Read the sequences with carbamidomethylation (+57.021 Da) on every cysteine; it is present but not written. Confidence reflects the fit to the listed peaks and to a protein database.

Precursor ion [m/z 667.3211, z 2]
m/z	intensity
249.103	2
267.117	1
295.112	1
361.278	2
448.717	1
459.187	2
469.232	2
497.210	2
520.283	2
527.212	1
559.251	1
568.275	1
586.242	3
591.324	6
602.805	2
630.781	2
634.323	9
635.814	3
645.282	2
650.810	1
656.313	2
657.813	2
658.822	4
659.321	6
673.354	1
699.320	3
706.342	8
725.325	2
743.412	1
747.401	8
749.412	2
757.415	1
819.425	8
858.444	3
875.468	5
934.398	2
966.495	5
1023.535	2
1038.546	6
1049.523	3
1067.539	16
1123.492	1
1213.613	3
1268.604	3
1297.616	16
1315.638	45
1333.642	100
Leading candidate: EHTFIDTESVR
Confidence: confident
Modifications: none
Precursor mass error: -2.5 ppm
Bonds covered: 5 of 10
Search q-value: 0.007
Neutral mass: 1332.628 Da
Residues the ladder does not order: D6-R11
Labelled peaks: 249.103: b2-H2O, 602.805: y10²⁺, 706.342: y6, 725.325: b6-H2O, 819.425: y7, 966.495: y8, 1049.523: y9-H2O, 1067.539: y9, 1333.642: p
Another precursor seems to contribute: M[+15.9949]FYQLSQNASK, charge 2, m/z 666.82; its peaks: 295.112: b2, 634.323: y6, 699.320: b5, 747.401: y7, 875.468: y8

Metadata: The sample was obtained from Phytophthora nicotianae. Sample conditions: material: zoospore flagella membrane fraction; time: zoospore stage; medium: V8 liquid medium, then 2% water agar for 7 days, zoospores released in water; extract: membrane-enriched (Mem-PER), SDS-PAGE gel band in-gel tryptic digest. The protease here was trypsin. The instrument was timsTOF Pro.